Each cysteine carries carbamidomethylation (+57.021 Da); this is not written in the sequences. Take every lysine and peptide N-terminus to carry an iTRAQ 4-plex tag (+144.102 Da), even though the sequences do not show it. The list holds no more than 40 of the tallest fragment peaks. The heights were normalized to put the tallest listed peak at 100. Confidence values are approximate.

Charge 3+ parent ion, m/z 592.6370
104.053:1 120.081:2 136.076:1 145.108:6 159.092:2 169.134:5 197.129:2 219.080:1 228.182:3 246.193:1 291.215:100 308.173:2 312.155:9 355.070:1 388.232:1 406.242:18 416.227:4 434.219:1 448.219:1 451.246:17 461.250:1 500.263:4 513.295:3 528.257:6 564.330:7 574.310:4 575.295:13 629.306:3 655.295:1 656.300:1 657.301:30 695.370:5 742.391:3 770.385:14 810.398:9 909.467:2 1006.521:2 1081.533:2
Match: YGYEIPVDMLCK, probability 99%
Modifications: only the fixed ones
Molecular formula: C75[13C]6H126N16[15N]2O22S2
Share of listed intensity explained: 80%
Backbone bonds with an ion: 10 of 11
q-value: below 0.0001
Species: Mus musculus
Order not fixed by the main ion series: G2-Y3
Peak annotations:
104.053 1 immonium M
120.081 2 ?
136.076 1 immonium Y
145.108 6 whole tag
159.092 2 ?
169.134 5 int. PV-CO
197.129 2 int. PV
219.080 1 ?
228.182 3 ?
246.193 1 ?
291.215 100 y1
308.173 2 b1
312.155 9 int. PVD
355.070 1 ?
388.232 1 ?
406.242 18 ?
416.227 4 ?
434.219 1 y2-NH3
448.219 1 ?
451.246 17 y2
461.250 1 ?
500.263 4 a3
513.295 3 ?
528.257 6 b3
564.330 7 y3
574.310 4 ?
575.295 13 ?
629.306 3 a4
655.295 1 ?
656.300 1 ?
657.301 30 b4
695.370 5 y4
742.391 3 a5
770.385 14 b5
810.398 9 y5
909.467 2 y6
1006.521 2 y7
1081.533 2 b8

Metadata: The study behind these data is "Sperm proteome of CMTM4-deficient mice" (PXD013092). organism=Mus musculus. Sample details: material: sperm; itraq mix: Cmtm4 knockout and wild type. Digestion: trypsin. Note that the instrument was Q Exactive.